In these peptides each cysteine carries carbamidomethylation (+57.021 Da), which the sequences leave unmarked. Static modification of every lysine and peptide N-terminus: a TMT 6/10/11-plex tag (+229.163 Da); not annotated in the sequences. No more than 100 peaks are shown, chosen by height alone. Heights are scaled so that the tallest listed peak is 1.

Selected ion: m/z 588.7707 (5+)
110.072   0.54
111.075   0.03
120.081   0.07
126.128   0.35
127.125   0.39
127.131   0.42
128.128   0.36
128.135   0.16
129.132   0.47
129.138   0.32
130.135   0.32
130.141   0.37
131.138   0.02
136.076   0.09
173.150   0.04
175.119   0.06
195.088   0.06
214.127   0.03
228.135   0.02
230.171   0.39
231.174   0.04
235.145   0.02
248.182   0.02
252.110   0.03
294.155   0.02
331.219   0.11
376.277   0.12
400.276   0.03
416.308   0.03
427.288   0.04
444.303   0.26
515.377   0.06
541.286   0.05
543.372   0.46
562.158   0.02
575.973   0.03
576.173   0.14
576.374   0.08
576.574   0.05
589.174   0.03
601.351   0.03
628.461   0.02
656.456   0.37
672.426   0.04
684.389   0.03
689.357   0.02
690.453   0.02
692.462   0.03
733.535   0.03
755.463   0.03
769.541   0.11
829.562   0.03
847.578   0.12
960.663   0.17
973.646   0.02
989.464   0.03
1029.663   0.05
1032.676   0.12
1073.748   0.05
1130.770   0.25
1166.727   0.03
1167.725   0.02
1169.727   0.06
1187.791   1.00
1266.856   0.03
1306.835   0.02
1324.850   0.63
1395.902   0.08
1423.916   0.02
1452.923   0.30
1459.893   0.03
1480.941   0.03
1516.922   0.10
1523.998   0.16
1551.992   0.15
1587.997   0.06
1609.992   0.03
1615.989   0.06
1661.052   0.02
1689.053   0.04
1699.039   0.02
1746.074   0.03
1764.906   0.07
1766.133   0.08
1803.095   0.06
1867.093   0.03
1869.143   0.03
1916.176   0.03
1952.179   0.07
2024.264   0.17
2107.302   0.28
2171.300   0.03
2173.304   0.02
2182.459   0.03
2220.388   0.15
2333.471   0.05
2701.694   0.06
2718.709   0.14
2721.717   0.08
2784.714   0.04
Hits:
1) TLVLLM[Oxidation]GKEGVHGGLINKK	99%
Mods: oxidation on M6
Error: -0.2 ppm
Explained intensity: 82%
From protein: Profilin-1 (PFN1, P07737)
Location: 109-127
Taxon: Homo sapiens
Observed mass: 2938.817 Da
Peak annotations:
immonium H: 110.072
immonium H isotope: 111.075
reporter: 126.128
reporter: 127.125
reporter: 127.131
reporter: 128.128
reporter: 128.135
reporter: 129.132
reporter: 129.138
reporter: 130.135
reporter: 130.141
reporter: 131.138
internal-HG: 195.088
internal-IN: 228.135
intact tag: 230.171
intact tag isotope: 231.174
internal-HGG: 252.110
internal-GVH: 294.155
b1: 331.219
y1: 376.277
a2: 416.308
b2: 444.303
a3: 515.377
b3: 543.372
parent-CH4SO^5: 575.973
internal-GKEG: 601.351
a4: 628.461
b4: 656.456
y2: 733.535
b5: 769.541
y3: 847.578
y4: 960.663
y5: 1073.748
y6: 1130.770
y7: 1187.791
b8-CH4SO: 1266.856
y8: 1324.850
b9-CH4SO: 1395.902
y9: 1423.916
b10-CH4SO: 1452.923
b9: 1459.893
y10: 1480.941
b10: 1516.922
b11-CH4SO: 1551.992
a11: 1587.997
y11: 1609.992
b11: 1615.989
b12-CH4SO: 1689.053
b13-CH4SO: 1746.074
b14-CH4SO: 1803.095
b14: 1867.093
b15-CH4SO: 1916.176
y13: 2024.264
y14-CH4SO: 2107.302
y14: 2171.300
y15-CH4SO: 2220.388
y16-CH4SO: 2333.471

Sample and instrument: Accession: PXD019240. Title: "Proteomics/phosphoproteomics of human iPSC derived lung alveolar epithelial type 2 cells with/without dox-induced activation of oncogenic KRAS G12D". The sample is from Homo sapiens. Proteolytic enzyme: trypsin. The instrument was Q Exactive HF-X. Fragment peaks have been charge-reduced to 1+ wherever their charge could be determined.